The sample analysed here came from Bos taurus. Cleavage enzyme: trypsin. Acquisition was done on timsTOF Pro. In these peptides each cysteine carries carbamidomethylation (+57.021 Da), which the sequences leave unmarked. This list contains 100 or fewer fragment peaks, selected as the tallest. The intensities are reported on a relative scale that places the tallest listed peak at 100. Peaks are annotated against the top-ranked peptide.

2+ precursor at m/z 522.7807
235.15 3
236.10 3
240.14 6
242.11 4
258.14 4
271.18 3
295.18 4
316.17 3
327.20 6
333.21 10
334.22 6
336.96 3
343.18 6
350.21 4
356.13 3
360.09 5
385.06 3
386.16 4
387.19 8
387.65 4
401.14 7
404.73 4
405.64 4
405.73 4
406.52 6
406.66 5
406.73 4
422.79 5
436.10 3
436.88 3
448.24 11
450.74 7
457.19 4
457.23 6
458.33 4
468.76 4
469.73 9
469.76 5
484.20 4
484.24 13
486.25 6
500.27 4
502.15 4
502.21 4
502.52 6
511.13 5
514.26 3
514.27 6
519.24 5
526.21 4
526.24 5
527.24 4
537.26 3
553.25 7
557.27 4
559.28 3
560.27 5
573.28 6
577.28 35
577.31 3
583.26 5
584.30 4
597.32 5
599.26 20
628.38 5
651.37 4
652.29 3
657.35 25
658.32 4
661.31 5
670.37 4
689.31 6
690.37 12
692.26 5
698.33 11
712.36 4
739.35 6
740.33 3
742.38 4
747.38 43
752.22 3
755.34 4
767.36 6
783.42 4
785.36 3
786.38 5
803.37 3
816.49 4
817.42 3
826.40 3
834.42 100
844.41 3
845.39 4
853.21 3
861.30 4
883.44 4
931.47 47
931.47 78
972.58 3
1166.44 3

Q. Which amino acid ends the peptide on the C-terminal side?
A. Lysine, written K.

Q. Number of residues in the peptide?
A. Residue count: 10.

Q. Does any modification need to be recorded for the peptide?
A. Nope.

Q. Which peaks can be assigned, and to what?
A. internal-PSG (242.11); y_3 (333.21); internal-SGLE (387.19); y_4 (448.24); y_9-H2O++ (457.23); internal-PSGLE (484.24); parent-NH3++ (514.27); y_5-H2O (559.28); y_5-NH3 (560.27); y_5 (577.28); b_6 (597.32); internal-PSGLED (599.26); y_6 (690.37); b_7 (712.36); y_7 (747.38); y_8 (834.42); y_9 (931.47)

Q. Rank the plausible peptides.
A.
* LPSGLEDVSK: very high

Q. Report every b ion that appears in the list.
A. b6 and b7.

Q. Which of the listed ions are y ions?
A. y3, y4, y5, y6, y7, y8 and y9.

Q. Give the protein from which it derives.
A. Dipeptidase 1 (DPEP1, Q3SZM7), residues 311 to 320.

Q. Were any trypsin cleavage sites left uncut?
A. Missed cleavages: none.